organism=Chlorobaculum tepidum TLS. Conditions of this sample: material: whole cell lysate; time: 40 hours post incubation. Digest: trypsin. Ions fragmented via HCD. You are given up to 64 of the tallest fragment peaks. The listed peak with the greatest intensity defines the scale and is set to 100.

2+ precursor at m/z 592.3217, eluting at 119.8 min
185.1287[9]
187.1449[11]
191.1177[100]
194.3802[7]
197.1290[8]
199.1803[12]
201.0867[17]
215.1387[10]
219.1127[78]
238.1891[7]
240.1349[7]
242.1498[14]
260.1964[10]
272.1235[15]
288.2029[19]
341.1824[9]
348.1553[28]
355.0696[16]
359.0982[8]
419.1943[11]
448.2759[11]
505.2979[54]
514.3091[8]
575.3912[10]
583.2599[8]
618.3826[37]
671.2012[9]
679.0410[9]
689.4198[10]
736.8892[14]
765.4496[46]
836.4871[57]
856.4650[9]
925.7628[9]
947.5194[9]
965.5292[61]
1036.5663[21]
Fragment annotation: {"y2 +LK": 260.20, "y4 +ST": 448.28, "y5 +G": 505.30, "y6 +I": 618.38, "y7 +F": 765.45, "y8 +A": 836.49, "y9 +E": 965.53, "y10 +A": 1036.57, "b2 +FA": 219.11, "b3 +E": 348.16, "b4 +A": 419.19, "y9-H2O": 947.52, "a2": 191.12, "int(TL-CO)": 187.14, "int(TL-H2O)": 197.13, "int(AE)": 201.09, "int(TL)": 215.14, "int(AEA)": 272.12}
Match: FAEAFIGSTLK [firm]
Calculated monoisotopic mass: 1182.6285 Da
Mass error: +0.3 ppm
Intensity explained: 75%
Bonds covered: 8 of 10
Organism: Chlorobaculum tepidum
Measured neutral mass: 1182.629 Da
Order not shown by the fragments: S8-T9, L10-K11